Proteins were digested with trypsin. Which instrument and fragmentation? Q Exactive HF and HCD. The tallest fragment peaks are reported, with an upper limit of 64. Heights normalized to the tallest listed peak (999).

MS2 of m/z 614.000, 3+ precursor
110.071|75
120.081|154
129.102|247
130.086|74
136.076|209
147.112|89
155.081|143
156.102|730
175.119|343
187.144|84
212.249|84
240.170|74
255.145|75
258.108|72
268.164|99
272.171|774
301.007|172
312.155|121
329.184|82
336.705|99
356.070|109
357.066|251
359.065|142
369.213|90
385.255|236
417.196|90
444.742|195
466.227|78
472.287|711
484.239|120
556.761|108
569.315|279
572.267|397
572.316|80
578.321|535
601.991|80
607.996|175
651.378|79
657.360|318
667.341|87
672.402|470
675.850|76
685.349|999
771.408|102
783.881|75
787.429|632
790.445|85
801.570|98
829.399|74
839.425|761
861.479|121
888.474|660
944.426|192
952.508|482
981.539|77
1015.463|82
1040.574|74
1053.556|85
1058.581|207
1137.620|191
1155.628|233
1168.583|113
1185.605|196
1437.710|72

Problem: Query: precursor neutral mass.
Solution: 1838.978 Da, the result of (m/z minus 1.00728) times 3.

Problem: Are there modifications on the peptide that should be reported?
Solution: Yes, this peptide carries lactylation on K12.

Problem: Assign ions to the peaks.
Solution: 175.119 y1 +R | 272.171 y2 +P | 385.255 y3 +I | 472.287 y4 +S | 672.402 y5 +K[Lactyl] | 336.705 y5(2+) | 787.429 y6 +D | 888.474 y7 +T | 444.742 y7(2+) | 1058.581 y9 +GL | 1155.628 y10 +P | 578.321 y10(2+) | 572.267 b5 | 685.349 b6 +I | 839.425 b8 +PG | 952.508 b9 +L | 1053.556 b10 +T | 1168.583 b11 +D | 255.145 y2-NH3 | 1040.574 y9-H2O | 1137.620 y10-H2O | 569.315 y10-H2O(2+) | 667.341 b6-H2O | 675.850 b12-H2O(2+) | 1437.710 b13-H2O | 607.996 prec-H2O(3+) | 155.081 PG internal | 258.108 EQ internal | 268.164 IPG internal | 369.213 PGLT internal | 417.196 TDK[Lactyl] internal | 484.239 PGLTD internal

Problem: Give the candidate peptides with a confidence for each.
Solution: KGEQEIPGLTDK[Lactyl]SIPR
Probability correct: 90%
Also possible: none in contention

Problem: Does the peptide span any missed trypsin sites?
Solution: Missed after K1; count 1.